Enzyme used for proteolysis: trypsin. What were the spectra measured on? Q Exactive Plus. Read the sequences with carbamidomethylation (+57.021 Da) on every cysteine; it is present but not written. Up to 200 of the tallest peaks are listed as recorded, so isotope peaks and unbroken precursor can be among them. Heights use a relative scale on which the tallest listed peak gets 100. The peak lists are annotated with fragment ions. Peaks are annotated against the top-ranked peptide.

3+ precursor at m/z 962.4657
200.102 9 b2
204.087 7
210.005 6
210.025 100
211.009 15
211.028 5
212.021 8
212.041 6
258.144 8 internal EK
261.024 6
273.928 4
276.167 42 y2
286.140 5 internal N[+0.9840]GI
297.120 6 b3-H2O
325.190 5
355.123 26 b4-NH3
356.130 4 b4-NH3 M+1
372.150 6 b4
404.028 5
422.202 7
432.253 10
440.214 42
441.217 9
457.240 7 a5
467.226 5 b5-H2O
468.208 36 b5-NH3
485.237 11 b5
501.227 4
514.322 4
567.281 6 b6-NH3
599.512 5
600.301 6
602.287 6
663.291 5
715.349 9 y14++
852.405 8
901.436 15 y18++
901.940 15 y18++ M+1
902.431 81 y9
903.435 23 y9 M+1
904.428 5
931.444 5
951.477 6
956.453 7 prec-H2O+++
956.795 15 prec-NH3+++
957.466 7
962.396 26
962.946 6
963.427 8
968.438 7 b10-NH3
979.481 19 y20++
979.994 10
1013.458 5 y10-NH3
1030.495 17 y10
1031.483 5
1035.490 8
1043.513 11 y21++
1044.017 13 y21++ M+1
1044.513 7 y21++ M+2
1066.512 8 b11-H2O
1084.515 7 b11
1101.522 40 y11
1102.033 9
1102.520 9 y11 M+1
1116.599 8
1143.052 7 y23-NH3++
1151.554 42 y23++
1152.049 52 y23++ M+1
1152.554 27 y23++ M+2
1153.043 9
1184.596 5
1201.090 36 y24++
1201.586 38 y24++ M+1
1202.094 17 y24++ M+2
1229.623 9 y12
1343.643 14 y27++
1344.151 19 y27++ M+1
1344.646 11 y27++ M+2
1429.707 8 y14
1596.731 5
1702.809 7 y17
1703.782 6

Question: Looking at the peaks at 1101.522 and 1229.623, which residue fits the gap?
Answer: The gap amounts to 128.101; the matching residue is lysine (K) at residue mass 128.095.

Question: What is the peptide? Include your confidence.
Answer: QAN[+0.9840]GIVTDQGVVSADAEKAQPAANASDTR
Assignment confidence: high, 95%

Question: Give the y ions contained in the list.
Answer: y2, y9, y10, y11, y12, y14, y17, y18, y20, y21, y23, y24 and y27.